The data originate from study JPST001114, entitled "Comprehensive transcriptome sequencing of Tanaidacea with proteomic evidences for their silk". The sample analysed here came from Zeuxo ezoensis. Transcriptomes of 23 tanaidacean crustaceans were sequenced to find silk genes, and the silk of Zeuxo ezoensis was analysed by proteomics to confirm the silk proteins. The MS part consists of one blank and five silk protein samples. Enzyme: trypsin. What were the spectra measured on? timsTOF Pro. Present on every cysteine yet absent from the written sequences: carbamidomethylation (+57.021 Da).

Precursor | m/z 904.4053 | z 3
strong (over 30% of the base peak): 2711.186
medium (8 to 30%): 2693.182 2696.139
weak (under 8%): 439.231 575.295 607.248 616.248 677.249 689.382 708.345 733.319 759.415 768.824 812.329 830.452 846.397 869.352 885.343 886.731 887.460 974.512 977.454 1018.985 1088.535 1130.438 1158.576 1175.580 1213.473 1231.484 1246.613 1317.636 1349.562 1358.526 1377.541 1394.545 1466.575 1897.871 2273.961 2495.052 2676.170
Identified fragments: 575.295 = y5; 607.248 = b13-18^2; 616.248 = b13^2; 677.249 = b7; 759.415 = y7; 768.824 = b16^2; 812.329 = b17^2; 830.452 = y8; 869.352 = b18^2; 885.343 = b9; 887.460 = y9; 974.512 = y10; 1088.535 = y11; 1130.438 = b12; 1158.576 = y12-17; 1175.580 = y12; 1213.473 = b13-18; 1231.484 = b13; 1246.613 = y13; 1317.636 = y14; 1377.541 = b14-17; 1394.545 = b14; 1897.871 = y20; 2273.961 = b24; 2711.186 = precursor
What it could be:
- SN[Ammonia-loss]GYANSHASSATYAASNSGAALHGYAK: 30%
- SNGYAN[Ammonia-loss]SHASSATYAASNSGAALHGYAK: 30%
Positional isomers that this scan does not fully resolve.